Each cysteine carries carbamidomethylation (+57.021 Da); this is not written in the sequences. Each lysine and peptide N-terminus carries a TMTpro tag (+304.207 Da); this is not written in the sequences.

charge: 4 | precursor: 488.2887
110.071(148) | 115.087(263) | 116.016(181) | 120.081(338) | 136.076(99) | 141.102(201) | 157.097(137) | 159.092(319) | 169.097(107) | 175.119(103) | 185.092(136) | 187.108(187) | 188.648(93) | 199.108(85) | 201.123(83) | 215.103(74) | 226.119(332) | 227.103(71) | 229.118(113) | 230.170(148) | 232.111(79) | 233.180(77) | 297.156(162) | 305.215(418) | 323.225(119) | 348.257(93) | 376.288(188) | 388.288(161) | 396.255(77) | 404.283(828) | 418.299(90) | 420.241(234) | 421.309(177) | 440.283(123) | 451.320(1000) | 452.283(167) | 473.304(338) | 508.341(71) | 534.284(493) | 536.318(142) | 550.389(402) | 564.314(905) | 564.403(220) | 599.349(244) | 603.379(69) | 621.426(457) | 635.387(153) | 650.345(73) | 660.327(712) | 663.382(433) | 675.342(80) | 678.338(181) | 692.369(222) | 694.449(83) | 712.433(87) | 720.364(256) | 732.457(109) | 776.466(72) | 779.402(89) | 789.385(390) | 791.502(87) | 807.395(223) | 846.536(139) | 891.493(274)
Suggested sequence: VCVLDVNPQAVK, probability 99%
Modifications: only the fixed ones; Formula: C74[13C]14H150N18[15N]4O24S; Theoretical neutral mass: 1949.1265 Da; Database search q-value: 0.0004; Species: Rattus norvegicus
Fragment assignments:
ion	m/z
y1	451.320
y2	550.389
y3	621.426
y5	846.536
b1	404.283
b2	564.314
b3	663.382
b4	776.466
b5	891.493
y4-17	732.457
a1	376.288
a2	536.318
a3	635.387
int(PQA)	297.156
tag ion	305.215

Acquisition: Taxon: Rattus norvegicus. Enzyme: trypsin. Which instrument? Q Exactive HF.